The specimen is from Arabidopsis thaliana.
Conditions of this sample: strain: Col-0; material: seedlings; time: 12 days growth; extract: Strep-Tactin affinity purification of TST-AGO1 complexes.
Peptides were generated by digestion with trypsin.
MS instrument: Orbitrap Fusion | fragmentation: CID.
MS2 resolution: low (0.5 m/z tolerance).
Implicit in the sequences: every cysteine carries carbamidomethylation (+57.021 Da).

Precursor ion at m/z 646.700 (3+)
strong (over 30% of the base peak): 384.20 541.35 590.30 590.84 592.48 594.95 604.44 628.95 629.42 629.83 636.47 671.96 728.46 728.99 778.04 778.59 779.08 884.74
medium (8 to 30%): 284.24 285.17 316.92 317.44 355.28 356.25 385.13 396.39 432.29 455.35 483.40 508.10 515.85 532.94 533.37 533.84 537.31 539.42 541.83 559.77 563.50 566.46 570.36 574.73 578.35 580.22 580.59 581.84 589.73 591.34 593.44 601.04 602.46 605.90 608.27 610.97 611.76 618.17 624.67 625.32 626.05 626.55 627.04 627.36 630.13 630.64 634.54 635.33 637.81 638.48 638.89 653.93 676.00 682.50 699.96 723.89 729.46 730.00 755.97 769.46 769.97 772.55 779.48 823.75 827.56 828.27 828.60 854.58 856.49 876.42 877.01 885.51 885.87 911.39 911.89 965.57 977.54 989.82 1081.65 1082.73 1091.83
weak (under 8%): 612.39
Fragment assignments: 769.46 is y8; 592.48 is y12^2; 728.46 is y15^2 +NGT; 778.04 is y16^2 +V; 827.56 is y17^2 +V; 884.74 is y18^2 +N; 590.30 is y18^3; 384.20 is b4; 483.40 is b5 +V
Candidate: GINVVNGTSVNNGGKPLGIK
Probability correct: 90%
Explained intensity: 18% | Stretches of unproven order: G1-I2, N6-T8, S9-N12, G13-K20